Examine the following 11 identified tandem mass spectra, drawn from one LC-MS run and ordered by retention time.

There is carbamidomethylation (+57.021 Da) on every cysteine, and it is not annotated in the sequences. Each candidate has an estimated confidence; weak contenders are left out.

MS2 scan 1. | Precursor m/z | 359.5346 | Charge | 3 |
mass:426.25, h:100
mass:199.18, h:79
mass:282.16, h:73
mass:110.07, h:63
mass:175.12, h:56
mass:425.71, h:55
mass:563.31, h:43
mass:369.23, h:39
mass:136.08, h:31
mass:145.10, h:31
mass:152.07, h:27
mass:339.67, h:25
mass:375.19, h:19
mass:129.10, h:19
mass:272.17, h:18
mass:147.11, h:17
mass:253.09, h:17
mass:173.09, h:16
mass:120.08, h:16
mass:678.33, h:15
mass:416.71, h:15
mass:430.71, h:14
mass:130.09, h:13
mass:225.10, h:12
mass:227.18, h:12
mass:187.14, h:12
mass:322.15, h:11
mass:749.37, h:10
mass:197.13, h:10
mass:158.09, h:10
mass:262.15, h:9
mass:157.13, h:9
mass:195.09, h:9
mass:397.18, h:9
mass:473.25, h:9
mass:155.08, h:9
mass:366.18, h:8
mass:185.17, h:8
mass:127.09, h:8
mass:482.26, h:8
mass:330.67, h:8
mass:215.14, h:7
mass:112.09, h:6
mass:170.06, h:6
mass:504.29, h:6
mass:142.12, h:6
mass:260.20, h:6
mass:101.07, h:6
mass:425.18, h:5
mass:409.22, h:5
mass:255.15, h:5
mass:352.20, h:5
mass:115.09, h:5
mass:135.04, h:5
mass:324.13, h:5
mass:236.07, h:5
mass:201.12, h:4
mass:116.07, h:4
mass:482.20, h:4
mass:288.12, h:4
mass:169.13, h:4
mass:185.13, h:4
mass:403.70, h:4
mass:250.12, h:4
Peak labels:
- 175.12: y1 +R
- 272.17: y2 +P
- 369.23: y3 +P
- 426.25: y4 +G
- 563.31: y5 +H
- 282.16: y5++
- 678.33: y6 +D
- 339.67: y6++
- 749.37: y7 +A
- 375.19: y7++
- 425.71: y8++ +T
- 482.26: y9++ +L
- 227.18: b2 +LL
- 158.09: y1-NH3
- 255.15: y2-NH3
- 352.20: y3-NH3
- 409.22: y4-NH3
- 330.67: y6-H2O++
- 366.18: y7-H2O++
- 416.71: y8-H2O++
- 473.25: y9-H2O++
- 199.18: a2
- 127.09: internal-GP-CO
- 145.10: internal-TA-CO
- 155.08: internal-GP
- 173.09: internal-TA
- 187.14: internal-LT-CO
- 195.09: internal-HG
- 197.13: internal-LT-H2O
- 215.14: internal-LT
- 225.10: internal-DH-CO
- 253.09: internal-DH
- 288.12: internal-TAD
- 324.13: internal-ADH
- 425.18: internal-TADH
- 110.07: H immonium
- 112.09: R-NH3 immonium
Top candidate: LLTADHGPPR, probability 99%
Mods: none | Calculated mass: 1075.5774 Da | Bond coverage: 9 of 9 | Protein's organism: Homo sapiens | Observed mass: 1075.582 Da | Order taken from the database: none

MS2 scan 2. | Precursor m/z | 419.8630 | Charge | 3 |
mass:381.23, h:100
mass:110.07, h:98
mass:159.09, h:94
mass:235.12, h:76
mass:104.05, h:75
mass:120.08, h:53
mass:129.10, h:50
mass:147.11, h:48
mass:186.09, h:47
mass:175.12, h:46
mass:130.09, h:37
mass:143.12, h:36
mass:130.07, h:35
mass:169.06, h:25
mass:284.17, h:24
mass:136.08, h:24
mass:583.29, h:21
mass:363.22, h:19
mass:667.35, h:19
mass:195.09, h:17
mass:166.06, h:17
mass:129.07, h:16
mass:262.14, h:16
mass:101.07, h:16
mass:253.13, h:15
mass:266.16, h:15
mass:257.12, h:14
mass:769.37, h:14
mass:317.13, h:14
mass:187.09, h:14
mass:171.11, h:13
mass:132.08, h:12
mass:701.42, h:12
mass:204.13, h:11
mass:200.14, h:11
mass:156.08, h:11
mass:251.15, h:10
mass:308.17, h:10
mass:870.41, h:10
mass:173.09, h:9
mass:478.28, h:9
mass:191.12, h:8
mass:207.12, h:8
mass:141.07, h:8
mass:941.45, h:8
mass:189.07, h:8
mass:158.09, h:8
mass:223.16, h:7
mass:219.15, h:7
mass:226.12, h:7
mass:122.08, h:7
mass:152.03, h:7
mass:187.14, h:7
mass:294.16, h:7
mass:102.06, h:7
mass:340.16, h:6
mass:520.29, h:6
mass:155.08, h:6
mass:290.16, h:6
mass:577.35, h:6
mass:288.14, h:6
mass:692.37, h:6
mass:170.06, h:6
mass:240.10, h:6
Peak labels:
- 147.11: y1 +K
- 284.17: y2 +H
- 381.23: y3 +P
- 191.12: y3++
- 583.29: y5 +SD
- 769.37: y6 +W
- 870.41: y7 +T
- 941.45: y8 +A
- 189.07: b2 +MG
- 317.13: b3 +Q
- 129.10: y1-H2O
- 130.09: y1-NH3
- 266.16: y2-H2O
- 363.22: y3-H2O
- 155.08: internal-AT-H2O
- 158.09: internal-GQ-CO
- 173.09: internal-AT
- 186.09: internal-GQ
- 207.12: internal-PH-CO
- 235.12: internal-PH
- 257.12: internal-GQA
- 288.14: internal-TW
- 101.07: Q immonium
- 104.05: M immonium
- 110.07: H immonium
- 159.09: W immonium
Top candidate: MGQATWSDPHK, probability 99%
Mods: none | Calculated mass: 1256.5608 Da | Bond coverage: 8 of 10 | Protein's organism: Homo sapiens | Observed mass: 1256.567 Da | Order taken from the database: M1-G2, S7-D8

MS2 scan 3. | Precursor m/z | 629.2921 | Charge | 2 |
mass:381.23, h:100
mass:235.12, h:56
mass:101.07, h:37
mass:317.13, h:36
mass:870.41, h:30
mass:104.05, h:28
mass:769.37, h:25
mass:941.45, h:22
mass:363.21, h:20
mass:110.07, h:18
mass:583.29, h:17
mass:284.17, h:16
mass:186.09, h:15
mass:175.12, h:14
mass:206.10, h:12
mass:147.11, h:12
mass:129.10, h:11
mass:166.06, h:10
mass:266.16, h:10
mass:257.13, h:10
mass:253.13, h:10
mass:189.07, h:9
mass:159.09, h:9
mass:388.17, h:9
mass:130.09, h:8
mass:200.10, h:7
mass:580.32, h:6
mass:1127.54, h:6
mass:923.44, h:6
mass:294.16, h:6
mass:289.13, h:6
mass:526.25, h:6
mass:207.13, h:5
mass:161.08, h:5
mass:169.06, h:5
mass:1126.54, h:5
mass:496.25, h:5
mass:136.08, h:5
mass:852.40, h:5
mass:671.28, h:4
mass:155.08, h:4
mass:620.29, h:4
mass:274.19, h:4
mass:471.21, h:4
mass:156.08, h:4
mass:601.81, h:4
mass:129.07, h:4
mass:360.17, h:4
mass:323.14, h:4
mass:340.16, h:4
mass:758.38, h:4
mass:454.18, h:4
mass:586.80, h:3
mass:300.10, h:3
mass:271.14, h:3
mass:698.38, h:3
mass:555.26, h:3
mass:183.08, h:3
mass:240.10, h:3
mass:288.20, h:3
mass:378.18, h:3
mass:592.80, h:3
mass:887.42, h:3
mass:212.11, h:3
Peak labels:
- 147.11: y1 +K
- 284.17: y2 +H
- 381.23: y3 +P
- 496.25: y4 +D
- 583.29: y5 +S
- 769.37: y6 +W
- 870.41: y7 +T
- 941.45: y8 +A
- 189.07: b2 +MG
- 317.13: b3 +Q
- 388.17: b4 +A
- 129.10: y1-H2O
- 130.09: y1-NH3
- 266.16: y2-H2O
- 363.21: y3-H2O
- 852.40: y7-H2O
- 923.44: y8-H2O
- 526.25: y9-H2O++
- 555.26: y10-NH3++
- 300.10: b3-NH3
- 471.21: b5-H2O
- 161.08: a2
- 289.13: a3
- 360.17: a4
- 620.29: p-H2O++
- 186.09: internal-GQ
- 200.10: internal-QA
- 235.12: internal-PH
- 257.13: internal-GQA
- 101.07: Q immonium
- 104.05: M immonium
- 110.07: H immonium
- 159.09: W immonium
Top candidate: MGQATWSDPHK, probability 99%
Mods: none | Calculated mass: 1256.5608 Da | Bond coverage: 9 of 10 | Protein's organism: Homo sapiens | Observed mass: 1256.570 Da | Order taken from the database: M1-G2

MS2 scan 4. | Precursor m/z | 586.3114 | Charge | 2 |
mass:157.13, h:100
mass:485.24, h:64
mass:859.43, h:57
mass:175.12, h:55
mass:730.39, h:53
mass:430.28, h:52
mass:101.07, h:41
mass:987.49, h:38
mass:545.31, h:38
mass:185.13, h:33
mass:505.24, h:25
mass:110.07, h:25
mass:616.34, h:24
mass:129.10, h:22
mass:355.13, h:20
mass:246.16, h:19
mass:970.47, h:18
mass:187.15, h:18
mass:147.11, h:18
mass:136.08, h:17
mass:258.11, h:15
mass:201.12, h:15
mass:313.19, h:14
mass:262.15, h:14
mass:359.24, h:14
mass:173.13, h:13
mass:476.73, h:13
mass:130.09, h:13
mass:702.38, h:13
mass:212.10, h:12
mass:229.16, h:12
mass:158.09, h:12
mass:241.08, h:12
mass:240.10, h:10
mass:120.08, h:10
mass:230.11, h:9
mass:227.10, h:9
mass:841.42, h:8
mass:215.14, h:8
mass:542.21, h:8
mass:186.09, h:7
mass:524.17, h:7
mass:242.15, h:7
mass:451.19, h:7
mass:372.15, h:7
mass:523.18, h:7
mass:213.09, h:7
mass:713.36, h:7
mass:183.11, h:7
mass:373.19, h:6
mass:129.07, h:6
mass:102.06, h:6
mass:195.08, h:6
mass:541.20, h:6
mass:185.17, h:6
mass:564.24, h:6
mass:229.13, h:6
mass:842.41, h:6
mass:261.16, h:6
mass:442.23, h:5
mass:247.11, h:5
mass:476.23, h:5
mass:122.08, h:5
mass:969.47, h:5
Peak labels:
- 175.12: y1 +R
- 246.16: y2 +A
- 359.24: y3 +L
- 430.28: y4 +A
- 545.31: y5 +N[Deamidated]
- 616.34: y6 +A
- 730.39: y7 +N
- 859.43: y8 +E
- 987.49: y9 +Q
- 185.13: b2 +AI
- 313.19: b3 +Q
- 442.23: b4 +E
- 158.09: y1-NH3
- 229.13: y2-NH3
- 713.36: y7-NH3
- 841.42: y8-H2O
- 969.47: y9-H2O
- 970.47: y9-NH3
- 485.24: y9-H2O++
- 157.13: a2
- 186.09: internal-NA
- 230.11: internal-QE-CO
- 240.10: internal-QE-H2O
- 242.15: internal-IQ
- 258.11: internal-QE
- 372.15: internal-QEN
- 101.07: Q immonium
- 102.06: E immonium
Top candidate: AIQENAN[Deamidated]ALAR, probability 99%
Mods: deamidation on N7 | Calculated mass: 1170.5993 Da | Bond coverage: 9 of 10 | Protein's organism: Homo sapiens | Observed mass: 1170.608 Da | Order taken from the database: A1-I2

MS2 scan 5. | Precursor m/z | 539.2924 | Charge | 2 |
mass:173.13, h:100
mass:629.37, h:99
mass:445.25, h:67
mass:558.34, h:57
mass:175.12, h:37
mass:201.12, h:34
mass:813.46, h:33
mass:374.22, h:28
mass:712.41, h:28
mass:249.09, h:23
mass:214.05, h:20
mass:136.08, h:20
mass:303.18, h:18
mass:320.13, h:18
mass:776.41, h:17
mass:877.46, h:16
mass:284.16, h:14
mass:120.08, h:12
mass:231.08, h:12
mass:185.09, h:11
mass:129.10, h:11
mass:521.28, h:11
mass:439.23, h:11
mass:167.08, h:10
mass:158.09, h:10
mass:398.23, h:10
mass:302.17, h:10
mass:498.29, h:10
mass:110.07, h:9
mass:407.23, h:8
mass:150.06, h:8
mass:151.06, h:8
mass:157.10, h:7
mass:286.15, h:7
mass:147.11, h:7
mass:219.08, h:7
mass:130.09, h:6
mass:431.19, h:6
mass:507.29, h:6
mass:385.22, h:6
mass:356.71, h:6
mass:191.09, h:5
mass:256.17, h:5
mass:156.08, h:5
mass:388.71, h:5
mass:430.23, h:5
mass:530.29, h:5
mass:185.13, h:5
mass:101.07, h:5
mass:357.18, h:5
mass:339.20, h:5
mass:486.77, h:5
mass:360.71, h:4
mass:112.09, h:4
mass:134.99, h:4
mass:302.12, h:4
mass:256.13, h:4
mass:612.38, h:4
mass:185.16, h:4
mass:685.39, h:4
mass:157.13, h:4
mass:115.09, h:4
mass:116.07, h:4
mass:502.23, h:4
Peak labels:
- 175.12: y1 +R
- 303.18: y3 +GA
- 374.22: y4 +A
- 445.25: y5 +A
- 558.34: y6 +L
- 629.37: y7 +A
- 776.41: y8 +M[Oxidation]
- 388.71: y8++
- 877.46: y9 +T
- 439.23: y9++
- 201.12: b2 +SL
- 302.17: b3 +T
- 158.09: y1-NH3
- 286.15: y3-NH3
- 712.41: y8-CH4SO
- 356.71: y8-CH4SO++
- 813.46: y9-CH4SO
- 407.23: y9-CH4SO++
- 430.23: y9-H2O++
- 486.77: y10-H2O++
- 284.16: b3-H2O
- 431.19: b4-H2O
- 502.23: b5-H2O
- 173.13: a2
- 507.29: p-CH4SO++
- 530.29: p-H2O++
- 157.13: internal-AL-CO
- 185.13: internal-AL
- 191.09: internal-M[Oxidation]A-CO
- 219.08: internal-M[Oxidation]A
- 231.08: internal-TM[Oxidation]-H2O
- 249.09: internal-TM[Oxidation]
- 256.17: internal-ALA
- 320.13: internal-TM[Oxidation]A
- 112.09: R-NH3 immonium
Top candidate: SLTM[Oxidation]ALAAGAR, probability 99%
Mods: oxidation on M4 | Calculated mass: 1076.5648 Da | Bond coverage: 8 of 10 | Protein's organism: Homo sapiens | Observed mass: 1076.570 Da | Order taken from the database: S1-L2, G9-A10

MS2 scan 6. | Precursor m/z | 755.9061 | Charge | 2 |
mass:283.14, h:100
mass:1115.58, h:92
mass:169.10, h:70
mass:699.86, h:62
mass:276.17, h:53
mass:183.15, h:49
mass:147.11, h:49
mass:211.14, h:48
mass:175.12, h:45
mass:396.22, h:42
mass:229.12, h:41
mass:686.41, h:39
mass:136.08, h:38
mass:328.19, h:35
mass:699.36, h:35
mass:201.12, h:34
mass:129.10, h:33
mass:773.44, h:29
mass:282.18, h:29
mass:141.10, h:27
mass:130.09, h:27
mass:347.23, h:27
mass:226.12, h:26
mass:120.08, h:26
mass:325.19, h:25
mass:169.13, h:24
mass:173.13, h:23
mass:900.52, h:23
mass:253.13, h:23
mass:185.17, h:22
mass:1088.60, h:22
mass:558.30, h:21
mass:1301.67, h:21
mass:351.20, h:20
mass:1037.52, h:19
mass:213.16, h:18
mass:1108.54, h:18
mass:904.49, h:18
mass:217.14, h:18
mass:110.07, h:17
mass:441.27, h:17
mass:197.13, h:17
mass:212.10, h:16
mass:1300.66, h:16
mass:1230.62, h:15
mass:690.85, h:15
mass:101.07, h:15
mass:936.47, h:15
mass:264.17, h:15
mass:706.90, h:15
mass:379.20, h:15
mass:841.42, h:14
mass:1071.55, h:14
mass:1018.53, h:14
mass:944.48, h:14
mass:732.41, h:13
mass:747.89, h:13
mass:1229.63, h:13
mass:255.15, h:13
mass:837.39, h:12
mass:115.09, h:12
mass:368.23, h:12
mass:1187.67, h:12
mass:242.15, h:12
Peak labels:
- 147.11: y1 +K
- 347.23: y3 +SI
- 686.41: y6 +PLE
- 773.44: y7 +S
- 904.49: y8 +M
- 1018.53: y9 +N
- 1115.58: y10 +P
- 558.30: y10++
- 1229.63: y11 +N
- 1300.66: y12 +A
- 699.36: y13++ +P
- 211.14: b2 +IP
- 282.18: b3 +A
- 396.22: b4 +N
- 129.10: y1-H2O
- 130.09: y1-NH3
- 690.85: y13-NH3++
- 264.17: b3-H2O
- 379.20: b4-NH3
- 183.15: a2
- 368.23: a4
- 283.14: internal-PAN
- 1301.67: y12 isotope
Top candidate: IPANPNMSPLESIK, probability 99%
Mods: none | Calculated mass: 1509.7861 Da | Bond coverage: 10 of 13 | Protein's organism: Homo sapiens | Observed mass: 1509.798 Da | Order taken from the database: P9-E11, S12-I13

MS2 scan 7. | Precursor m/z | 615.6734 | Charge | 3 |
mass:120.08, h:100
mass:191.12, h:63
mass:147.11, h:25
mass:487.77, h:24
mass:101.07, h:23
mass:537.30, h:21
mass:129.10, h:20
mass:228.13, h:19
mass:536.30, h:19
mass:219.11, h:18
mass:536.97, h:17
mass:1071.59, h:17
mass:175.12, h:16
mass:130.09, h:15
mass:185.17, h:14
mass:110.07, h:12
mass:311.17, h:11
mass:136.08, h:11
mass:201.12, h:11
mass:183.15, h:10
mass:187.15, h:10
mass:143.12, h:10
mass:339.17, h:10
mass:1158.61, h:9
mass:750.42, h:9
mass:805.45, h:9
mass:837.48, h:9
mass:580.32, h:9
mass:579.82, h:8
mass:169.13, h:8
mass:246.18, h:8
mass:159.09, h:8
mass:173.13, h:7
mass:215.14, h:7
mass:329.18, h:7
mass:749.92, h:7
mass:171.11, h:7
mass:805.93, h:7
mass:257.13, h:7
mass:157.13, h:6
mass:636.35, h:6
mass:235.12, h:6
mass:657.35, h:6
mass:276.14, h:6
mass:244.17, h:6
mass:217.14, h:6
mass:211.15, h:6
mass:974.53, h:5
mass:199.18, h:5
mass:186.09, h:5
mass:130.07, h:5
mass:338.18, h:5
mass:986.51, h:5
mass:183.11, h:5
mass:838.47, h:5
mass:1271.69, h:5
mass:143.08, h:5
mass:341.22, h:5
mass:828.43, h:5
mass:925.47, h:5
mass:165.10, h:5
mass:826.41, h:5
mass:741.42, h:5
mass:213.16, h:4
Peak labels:
- 147.11: y1 +K
- 246.18: y2 +V
- 837.48: y7
- 974.53: y8 +H
- 487.77: y8++
- 1071.59: y9 +P
- 536.30: y9++
- 1158.61: y10 +S
- 579.82: y10++
- 1271.69: y11 +I
- 636.35: y11++
- 749.92: y14++ +GAV
- 219.11: b2 +AF
- 129.10: y1-H2O
- 130.09: y1-NH3
- 805.45: y15-NH3++
- 191.12: a2
- 143.12: internal-AV-CO
- 171.11: internal-AV
- 173.13: internal-IS-CO
- 183.11: internal-IS-H2O
- 185.17: internal-VI-CO
- 186.09: internal-QG
- 201.12: internal-IS
- 213.16: internal-VI
- 228.13: internal-GAV
- 235.12: internal-PH
- 257.13: internal-QGA
- 276.14: internal-FQ
- 341.22: internal-GAVI
- 101.07: Q immonium
- 110.07: H immonium
- 120.08: F immonium
- 136.08: Y immonium
- 580.32: y10++ isotope
- 750.42: y14++ isotope
Top candidate: AFQGAVISPHYDSLLVK, probability 99%
Mods: none | Calculated mass: 1843.9832 Da | Bond coverage: 9 of 16 | Protein's organism: Homo sapiens | Observed mass: 1843.998 Da | Order taken from the database: A1-F2, G4-V6, Y11-L15

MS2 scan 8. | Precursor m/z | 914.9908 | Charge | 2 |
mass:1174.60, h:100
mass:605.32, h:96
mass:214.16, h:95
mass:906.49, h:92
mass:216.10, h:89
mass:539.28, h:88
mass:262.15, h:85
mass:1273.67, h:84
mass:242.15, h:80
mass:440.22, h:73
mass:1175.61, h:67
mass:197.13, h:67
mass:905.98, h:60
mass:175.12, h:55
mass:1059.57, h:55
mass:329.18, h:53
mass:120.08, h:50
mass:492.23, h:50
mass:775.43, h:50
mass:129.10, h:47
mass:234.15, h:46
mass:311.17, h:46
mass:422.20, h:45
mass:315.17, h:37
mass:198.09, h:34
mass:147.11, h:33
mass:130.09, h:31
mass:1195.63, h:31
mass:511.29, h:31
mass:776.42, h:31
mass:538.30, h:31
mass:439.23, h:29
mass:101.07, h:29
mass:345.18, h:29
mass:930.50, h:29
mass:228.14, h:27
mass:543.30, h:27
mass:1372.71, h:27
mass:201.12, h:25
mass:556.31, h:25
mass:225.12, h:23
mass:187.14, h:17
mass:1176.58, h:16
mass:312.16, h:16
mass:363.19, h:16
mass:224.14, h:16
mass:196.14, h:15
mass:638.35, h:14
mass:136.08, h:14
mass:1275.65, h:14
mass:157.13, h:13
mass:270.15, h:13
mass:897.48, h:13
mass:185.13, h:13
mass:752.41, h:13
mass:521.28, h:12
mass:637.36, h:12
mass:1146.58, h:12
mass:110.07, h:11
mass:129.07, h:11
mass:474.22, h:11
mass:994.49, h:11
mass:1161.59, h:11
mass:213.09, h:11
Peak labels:
- 147.11: y1 +K
- 234.15: y2 +S
- 363.19: y3 +E
- 492.23: y4 +E
- 605.32: y5 +I
- 775.43: y7 +GI
- 1059.57: y11
- 1174.60: y12 +D
- 1273.67: y13 +V
- 1372.71: y14 +V
- 242.15: b2 +QL
- 329.18: b3 +S
- 556.31: b5 +QV
- 129.10: y1-H2O
- 130.09: y1-NH3
- 345.18: y3-H2O
- 474.22: y4-H2O
- 521.28: y11-H2O++
- 224.14: b2-H2O
- 225.12: b2-NH3
- 311.17: b3-H2O
- 312.16: b3-NH3
- 439.23: b4-H2O
- 440.22: b4-NH3
- 538.30: b5-H2O
- 539.28: b5-NH3
- 637.36: b6-H2O
- 638.35: b6-NH3
- 752.41: b7-H2O
- 101.07: a1
- 214.16: a2
- 905.98: p-H2O++
- 906.49: p-NH3++
- 198.09: internal-SQ-H2O
- 201.12: internal-LS
- 216.10: internal-SQ
- 228.14: internal-QV
- 315.17: internal-SQV
Top candidate: QLSQVVDGGGIGIIEESK, probability 99%
Mods: none | Calculated mass: 1827.9578 Da | Bond coverage: 12 of 17 | Protein's organism: Homo sapiens | Observed mass: 1827.967 Da | Order taken from the database: Q1-L2, G8-I11, G12-I13

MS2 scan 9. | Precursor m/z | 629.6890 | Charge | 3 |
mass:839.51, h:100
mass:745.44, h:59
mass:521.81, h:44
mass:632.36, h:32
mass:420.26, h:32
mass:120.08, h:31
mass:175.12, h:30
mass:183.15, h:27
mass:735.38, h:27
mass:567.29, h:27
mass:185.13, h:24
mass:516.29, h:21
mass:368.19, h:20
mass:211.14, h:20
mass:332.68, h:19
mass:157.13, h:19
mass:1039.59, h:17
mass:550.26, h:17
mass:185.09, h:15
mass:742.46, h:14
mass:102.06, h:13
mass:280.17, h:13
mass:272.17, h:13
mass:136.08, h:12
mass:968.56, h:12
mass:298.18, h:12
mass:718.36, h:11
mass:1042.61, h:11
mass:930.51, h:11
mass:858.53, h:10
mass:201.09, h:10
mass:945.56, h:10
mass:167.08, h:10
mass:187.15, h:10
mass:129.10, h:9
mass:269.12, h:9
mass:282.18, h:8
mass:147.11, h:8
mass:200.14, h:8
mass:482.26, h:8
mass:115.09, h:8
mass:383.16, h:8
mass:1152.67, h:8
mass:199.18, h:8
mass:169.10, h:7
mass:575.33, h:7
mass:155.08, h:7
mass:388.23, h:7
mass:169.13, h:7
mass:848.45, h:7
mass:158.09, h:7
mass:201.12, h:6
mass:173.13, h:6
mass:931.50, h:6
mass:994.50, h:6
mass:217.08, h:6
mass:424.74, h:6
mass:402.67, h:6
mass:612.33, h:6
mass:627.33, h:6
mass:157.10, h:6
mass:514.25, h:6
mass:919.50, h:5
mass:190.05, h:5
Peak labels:
- 175.12: y1 +R
- 388.23: y3 +NV
- 516.29: y4 +Q
- 742.46: y6 +LI
- 839.51: y7 +P
- 420.26: y7++
- 968.56: y8 +E
- 1039.59: y9 +A
- 1152.67: y10 +L
- 185.13: b2 +IA
- 567.29: b7
- 735.38: b9 +PA
- 919.50: b11 +LA
- 158.09: y1-NH3
- 550.26: b7-NH3
- 718.36: b9-NH3
- 157.13: a2
- 155.08: internal-GP
- 169.10: internal-PA
- 183.15: internal-PL-CO
- 201.09: internal-AE
- 211.14: internal-PL
- 269.12: internal-PGN
- 282.18: internal-PAL
- 482.26: internal-PALAE
- 102.06: E immonium
Top candidate: IAGGPGNPALAEPLIQNVR, probability 99%
Mods: none | Calculated mass: 1886.0374 Da | Bond coverage: 10 of 18 | Protein's organism: Homo sapiens | Observed mass: 1886.045 Da | Order taken from the database: I1-A2, G3-N7, P8-A9, N17-V18

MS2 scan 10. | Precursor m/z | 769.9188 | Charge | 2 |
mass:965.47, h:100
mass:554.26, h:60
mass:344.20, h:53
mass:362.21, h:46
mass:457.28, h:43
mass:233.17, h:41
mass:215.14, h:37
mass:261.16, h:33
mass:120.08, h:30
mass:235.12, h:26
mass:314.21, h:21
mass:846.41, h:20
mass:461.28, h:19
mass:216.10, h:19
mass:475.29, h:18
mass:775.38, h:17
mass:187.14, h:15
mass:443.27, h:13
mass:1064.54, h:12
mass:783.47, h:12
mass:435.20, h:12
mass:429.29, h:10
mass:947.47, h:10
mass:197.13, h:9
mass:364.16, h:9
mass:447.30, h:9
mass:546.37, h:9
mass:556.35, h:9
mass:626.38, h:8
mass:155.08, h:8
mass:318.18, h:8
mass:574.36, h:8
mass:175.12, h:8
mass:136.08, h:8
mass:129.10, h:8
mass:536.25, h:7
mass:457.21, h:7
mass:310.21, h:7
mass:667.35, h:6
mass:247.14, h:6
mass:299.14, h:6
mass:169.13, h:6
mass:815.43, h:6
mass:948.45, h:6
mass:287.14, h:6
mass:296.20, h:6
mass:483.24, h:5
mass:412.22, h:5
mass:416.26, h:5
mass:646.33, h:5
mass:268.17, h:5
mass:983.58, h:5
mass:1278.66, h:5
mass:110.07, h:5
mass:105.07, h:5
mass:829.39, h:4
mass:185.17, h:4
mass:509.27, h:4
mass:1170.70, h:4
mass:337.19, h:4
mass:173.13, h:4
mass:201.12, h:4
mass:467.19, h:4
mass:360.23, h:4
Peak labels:
- 457.21: y4
- 554.26: y5 +P
- 667.35: y6 +L
- 965.47: y9 +PSN
- 483.24: y9++
- 1064.54: y10 +V
- 261.16: b2 +FI
- 362.21: b3 +T
- 475.29: b4 +L
- 574.36: b5 +V
- 536.25: y5-H2O
- 947.47: y9-H2O
- 948.45: y9-NH3
- 344.20: b3-H2O
- 457.28: b4-H2O
- 556.35: b5-H2O
- 233.17: a2
- 447.30: a4
- 546.37: a5
- 169.13: internal-VP-CO
- 187.14: internal-IT-CO
- 197.13: internal-VP
- 215.14: internal-IT
- 235.12: internal-PH
- 296.20: internal-TLV-H2O
- 299.14: internal-PSN
- 310.21: internal-LVP
- 314.21: internal-TLV
- 364.16: internal-PHE
- 412.22: internal-PSNL
- 435.20: internal-PHEA
- 509.27: internal-PSNLP
- 646.33: internal-PSNLPH
- 110.07: H immonium
- 120.08: F immonium
Top candidate: FITLVPSNLPHEAT, probability 99%
Mods: none | Calculated mass: 1537.8140 Da | Bond coverage: 7 of 13 | Protein's organism: Homo sapiens | Observed mass: 1537.823 Da | Order taken from the database: F1-I2, P6-N8, H11-T14

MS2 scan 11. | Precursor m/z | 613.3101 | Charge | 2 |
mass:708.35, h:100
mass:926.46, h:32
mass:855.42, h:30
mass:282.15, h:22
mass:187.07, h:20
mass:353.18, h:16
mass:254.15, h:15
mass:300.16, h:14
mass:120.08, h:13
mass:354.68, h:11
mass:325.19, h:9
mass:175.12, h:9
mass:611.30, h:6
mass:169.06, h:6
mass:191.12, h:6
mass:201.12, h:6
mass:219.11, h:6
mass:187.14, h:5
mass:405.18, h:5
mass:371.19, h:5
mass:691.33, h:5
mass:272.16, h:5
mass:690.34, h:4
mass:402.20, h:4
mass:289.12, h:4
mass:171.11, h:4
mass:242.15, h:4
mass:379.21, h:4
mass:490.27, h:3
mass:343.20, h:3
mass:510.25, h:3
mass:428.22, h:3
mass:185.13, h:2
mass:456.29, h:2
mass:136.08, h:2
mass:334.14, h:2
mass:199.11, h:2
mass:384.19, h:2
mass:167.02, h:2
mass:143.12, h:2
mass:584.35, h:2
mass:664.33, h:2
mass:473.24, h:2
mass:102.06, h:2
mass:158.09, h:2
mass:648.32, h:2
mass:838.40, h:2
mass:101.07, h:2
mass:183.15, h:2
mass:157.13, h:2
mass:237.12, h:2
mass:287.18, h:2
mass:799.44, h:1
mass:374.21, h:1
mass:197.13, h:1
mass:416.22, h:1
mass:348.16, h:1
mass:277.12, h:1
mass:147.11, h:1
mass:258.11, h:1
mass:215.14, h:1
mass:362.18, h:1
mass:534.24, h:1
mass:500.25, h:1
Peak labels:
- 175.12: y1 +R
- 379.21: y3 +GF
- 510.25: y4 +M
- 611.30: y5 +T
- 708.35: y6 +P
- 354.68: y6++
- 855.42: y7 +F
- 428.22: y7++
- 926.46: y8 +A
- 187.07: b2 +EG
- 300.16: b3 +I
- 371.19: b4 +A
- 158.09: y1-NH3
- 362.18: y3-NH3
- 690.34: y6-H2O
- 691.33: y6-NH3
- 838.40: y7-NH3
- 169.06: b2-H2O
- 282.15: b3-H2O
- 353.18: b4-H2O
- 500.25: b5-H2O
- 102.06: a1
- 272.16: a3
- 143.12: internal-GI-CO
- 157.13: internal-IA-CO
- 171.11: internal-GI
- 185.13: internal-IA
- 191.12: internal-AF-CO
- 199.11: internal-PT
- 219.11: internal-AF
- 242.15: internal-GIA
- 534.24: internal-PTMGF
- 120.08: F immonium
Top candidate: EGIAFPTMGFR, probability 99%
Mods: none | Calculated mass: 1224.5961 Da | Bond coverage: 8 of 10 | Protein's organism: Homo sapiens | Observed mass: 1224.606 Da | Order taken from the database: E1-G2, G9-F10

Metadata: The sample material stems from Homo sapiens. Sample conditions: method: Q Exactive, LC-MS/MS. These are HCD spectra.